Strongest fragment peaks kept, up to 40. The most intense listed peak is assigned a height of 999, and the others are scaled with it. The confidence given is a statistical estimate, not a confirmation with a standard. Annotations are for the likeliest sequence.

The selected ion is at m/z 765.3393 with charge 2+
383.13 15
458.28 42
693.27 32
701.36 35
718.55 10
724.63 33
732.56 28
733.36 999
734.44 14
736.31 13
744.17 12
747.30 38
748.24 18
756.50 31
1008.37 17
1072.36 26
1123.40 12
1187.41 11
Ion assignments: 1072.36 y9; 458.28 b2 +[+229.1629]-ID; 733.36 y6-H2O; 756.50 p-H2O++; 734.44 y6-H2O M+1
Best candidate: [+229.1629]-IDM[+15.9949]SSNNGC[+57.0215]MR
ID confidence: 0.45
Not ruled out: [+229.1629]-IDMSSNNGC[+57.0215]M[+15.9949]R (confidence 0.15)

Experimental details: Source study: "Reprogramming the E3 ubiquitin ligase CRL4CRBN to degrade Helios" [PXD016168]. Sample source (organism): Homo sapiens. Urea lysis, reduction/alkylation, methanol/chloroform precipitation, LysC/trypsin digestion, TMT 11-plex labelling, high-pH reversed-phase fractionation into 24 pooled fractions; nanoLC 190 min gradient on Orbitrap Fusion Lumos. Sample details: run type: fraction series; strain: Jurkat; material: cells; health: T-cell acute lymphoblastic leukemia cell line; time: 4 hours; tmt channels: vehicle (DMSO) x3, ALV1 1 µM, ALV2 1 µM; fraction: 6. Cleaved with trypsin. Tandem mass spectra were obtained on Orbitrap Fusion Lumos by means of CID fragmentation. Fragments were measured at unit resolution, so match them within 0.5 m/z.